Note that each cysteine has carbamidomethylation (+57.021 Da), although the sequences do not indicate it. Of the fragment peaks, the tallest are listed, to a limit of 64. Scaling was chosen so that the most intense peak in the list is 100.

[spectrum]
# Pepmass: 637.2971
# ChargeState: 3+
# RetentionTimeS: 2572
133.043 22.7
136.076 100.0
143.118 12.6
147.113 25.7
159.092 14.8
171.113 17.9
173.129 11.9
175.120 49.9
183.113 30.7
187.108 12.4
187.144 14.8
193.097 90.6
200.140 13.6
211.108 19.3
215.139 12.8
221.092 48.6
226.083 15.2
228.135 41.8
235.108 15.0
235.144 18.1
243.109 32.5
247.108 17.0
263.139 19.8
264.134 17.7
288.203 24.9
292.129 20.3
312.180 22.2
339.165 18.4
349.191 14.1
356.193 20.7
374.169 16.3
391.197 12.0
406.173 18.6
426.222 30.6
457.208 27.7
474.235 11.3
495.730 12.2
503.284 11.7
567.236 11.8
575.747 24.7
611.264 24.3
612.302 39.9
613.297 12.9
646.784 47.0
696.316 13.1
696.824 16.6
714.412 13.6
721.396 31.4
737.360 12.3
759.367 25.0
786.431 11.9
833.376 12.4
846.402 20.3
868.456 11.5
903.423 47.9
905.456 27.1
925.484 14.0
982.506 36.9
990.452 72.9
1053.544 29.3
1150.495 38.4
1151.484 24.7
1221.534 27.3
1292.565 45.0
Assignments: 175.120: y1 | 312.180: y2 | 426.222: y3 | 612.302: y4 | 759.367: y5 | 846.402: y6 | 903.423: y7 | 990.452: y8 | 495.730: y8^2+ | 1150.495: y9 | 575.747: y9^2+ | 1221.534: y10 | 611.264: y10^2+ | 1292.565: y11 | 646.784: y11^2+ | 696.316: y12^2+ | 228.135: b2 | 356.193: b3 | 567.236: y9-NH3^2+ | 833.376: y14-NH3^2+ | 211.108: b2-NH3 | 339.165: b3-NH3 | 200.140: a2 | 143.118: internal VA-CO | 171.113: internal VA | 235.108: internal SF | 235.144: internal YV-CO | 243.109: internal NQ | 263.139: internal YV | 391.197: internal QYV | 133.043: C(cam) immonium | 136.076: Y immonium | 159.092: W immonium
Sequences that fit:
1. LNQYVAACSGSFWNHR: confident
Elemental formula: C84H120N26O24S
Monoisotopic mass: 1908.8690 Da
Explained intensity: 58%
Bond coverage: 14 of 15
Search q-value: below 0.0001
Observed mass: 1908.869 Da
Order not shown by the fragments: L1-N2
Apparently also in the isolation window: GYAGGFGTTLMAK (2+), giving 147.113: y1 | 221.092: b2 | 292.129: b3 | 349.191: y3 | 406.173: b5 | 721.396: y7 | 868.456: y8 | 925.484: y9 | 982.506: y10 | 1053.544: y11

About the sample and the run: The sample was digested using trypsin. MS/MS fragmentation: HCD.